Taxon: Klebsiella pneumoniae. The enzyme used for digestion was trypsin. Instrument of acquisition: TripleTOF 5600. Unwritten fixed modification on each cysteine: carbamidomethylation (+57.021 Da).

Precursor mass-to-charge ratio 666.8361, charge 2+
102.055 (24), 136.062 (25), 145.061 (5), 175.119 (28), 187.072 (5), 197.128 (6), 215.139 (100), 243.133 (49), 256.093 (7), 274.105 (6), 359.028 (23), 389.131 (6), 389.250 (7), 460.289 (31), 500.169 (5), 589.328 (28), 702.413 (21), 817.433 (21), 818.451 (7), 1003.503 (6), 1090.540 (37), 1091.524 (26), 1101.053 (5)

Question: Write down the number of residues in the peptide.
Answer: 12 amino acid residues.

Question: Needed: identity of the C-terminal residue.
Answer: Arginine, i.e. R.

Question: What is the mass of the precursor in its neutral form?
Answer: Computed: 1331.658 Da. Method: (m/z − 1.00728) × 2.

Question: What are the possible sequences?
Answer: LESGEDLEATIR
Confidence: 99%

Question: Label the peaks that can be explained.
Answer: a2 at 215.139, b2 at 243.133, y10 at 1090.540, y4 at 460.289, y1 at 175.119, y5 at 589.328, imm. E at 102.055, y6 at 702.413, y7 at 817.433, y3 at 389.250, int ESG-H2O at 256.093, int SGED at 389.131, int ESG at 274.105, y9 at 1003.503, int SG at 145.061, int GE at 187.072

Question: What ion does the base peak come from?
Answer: The identity of the m/z 215.139 peak is a2: the first 2 residues (LE), charge 1+, minus CO.